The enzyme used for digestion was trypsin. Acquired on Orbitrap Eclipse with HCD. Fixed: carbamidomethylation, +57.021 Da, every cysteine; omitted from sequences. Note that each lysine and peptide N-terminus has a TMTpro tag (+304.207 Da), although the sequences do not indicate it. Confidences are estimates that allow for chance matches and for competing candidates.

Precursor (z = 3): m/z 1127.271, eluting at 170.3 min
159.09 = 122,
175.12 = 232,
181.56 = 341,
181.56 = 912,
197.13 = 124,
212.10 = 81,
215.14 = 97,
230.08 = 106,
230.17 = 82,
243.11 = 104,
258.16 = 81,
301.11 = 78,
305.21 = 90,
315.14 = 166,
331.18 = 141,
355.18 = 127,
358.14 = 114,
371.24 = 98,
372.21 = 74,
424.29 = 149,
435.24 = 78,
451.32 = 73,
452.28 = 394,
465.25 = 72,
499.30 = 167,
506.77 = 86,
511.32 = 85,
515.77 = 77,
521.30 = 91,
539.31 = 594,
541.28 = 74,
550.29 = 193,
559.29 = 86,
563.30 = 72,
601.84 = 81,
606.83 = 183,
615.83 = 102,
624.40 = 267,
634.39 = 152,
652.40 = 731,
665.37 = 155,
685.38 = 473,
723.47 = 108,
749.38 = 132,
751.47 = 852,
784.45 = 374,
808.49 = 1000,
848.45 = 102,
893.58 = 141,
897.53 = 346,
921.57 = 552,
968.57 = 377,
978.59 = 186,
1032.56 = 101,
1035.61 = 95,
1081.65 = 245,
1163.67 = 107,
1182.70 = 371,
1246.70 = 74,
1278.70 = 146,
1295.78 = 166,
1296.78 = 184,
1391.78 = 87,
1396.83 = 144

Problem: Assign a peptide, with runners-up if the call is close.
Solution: FSLVGIGGQDLNDGNQTLTLALVWQLM[+15.9949]R
Estimated probability: 99%

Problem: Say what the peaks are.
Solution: y1+ (175.12) | y3+ (435.24) | y4+ (563.30) | y5+ (749.38) | y6+ (848.45) | y8+ (1032.56) | y10+ (1246.70) | b1+ (452.28) | b2+ (539.31) | b3+ (652.40) | b4+ (751.47) | b5+ (808.49) | b6+ (921.57) | b7+ (978.59) | b8+ (1035.61) | b9+ (1163.67) | b10+ (1278.70) | b11+ (1391.78) | y2-CH4SO+ (258.16) | y3-CH4SO+ (371.24) | y4-CH4SO+ (499.30) | y5-CH4SO+ (685.38) | y6-CH4SO+ (784.45) | y7-CH4SO+ (897.53) | y8-CH4SO+ (968.57) | y9-CH4SO+ (1081.65) | y10-CH4SO+ (1182.70) | y11-CH4SO+ (1295.78) | y12-CH4SO+ (1396.83) | b2-H2O+ (521.30) | b3-H2O+ (634.39) | a1+ (424.29) | a2+ (511.32) | a3+ (624.40) | a4+ (723.47) | a6+ (893.58) | int(TL-H2O) (197.13) | int(TL) (215.14) | int(ND) (230.08) | int(NQ) (243.11) | int(GQD) (301.11) | int(WQ) (315.14) | int(GGQD) (358.14) | immonium W (159.09) | cleaved tag (305.21) | y11-CH4SO+ isotope (1296.78)